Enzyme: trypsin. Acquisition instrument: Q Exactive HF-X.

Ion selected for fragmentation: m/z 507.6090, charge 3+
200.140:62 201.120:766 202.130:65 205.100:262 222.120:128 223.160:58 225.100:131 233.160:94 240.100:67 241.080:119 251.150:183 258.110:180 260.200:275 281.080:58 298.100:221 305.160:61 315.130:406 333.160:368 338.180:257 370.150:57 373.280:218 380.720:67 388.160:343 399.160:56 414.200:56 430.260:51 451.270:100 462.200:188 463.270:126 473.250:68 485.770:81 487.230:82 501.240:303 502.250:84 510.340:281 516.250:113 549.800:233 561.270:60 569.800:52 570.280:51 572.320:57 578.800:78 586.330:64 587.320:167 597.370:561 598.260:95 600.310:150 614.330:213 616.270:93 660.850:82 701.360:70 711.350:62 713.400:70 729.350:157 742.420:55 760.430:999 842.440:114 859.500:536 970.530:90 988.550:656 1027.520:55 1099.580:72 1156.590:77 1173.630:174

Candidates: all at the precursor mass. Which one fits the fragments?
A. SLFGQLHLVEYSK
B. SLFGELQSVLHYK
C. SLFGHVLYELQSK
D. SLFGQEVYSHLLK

D, SLFGQEVYSHLLK. In terms of matched b and y ions, the counts are 5 for A, 4 for B, 4 for C and 13 for D.

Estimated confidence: 99%
Explained peaks: 260.20 [y2], 373.28 [y3], 510.34 [y4], 597.37 [y5], 760.43 [y6], 380.72 [y6(2+)], 859.50 [y7], 430.26 [y7(2+)], 988.55 [y8], 1173.63 [y10], 587.32 [y10(2+)], 660.85 [y11(2+)], 201.12 [b2], 742.42 [y6-H2O], 970.53 [y8-H2O], 485.77 [y8-H2O(2+)], 1099.58 [y9-NH3], 549.80 [y9-H2O(2+)], 1156.59 [y10-NH3], 578.80 [y10-NH3(2+)], 516.25 [b5-NH3], 225.10 [int. SH], 251.15 [int. HL], 258.11 [int. QE], 315.13 [int. GQE], 338.18 [int. SHL], 370.15 [int. YSH-H2O], 388.16 [int. YSH], 414.20 [int. GQEV], 462.20 [int. FGQE], 487.23 [int. VYSH]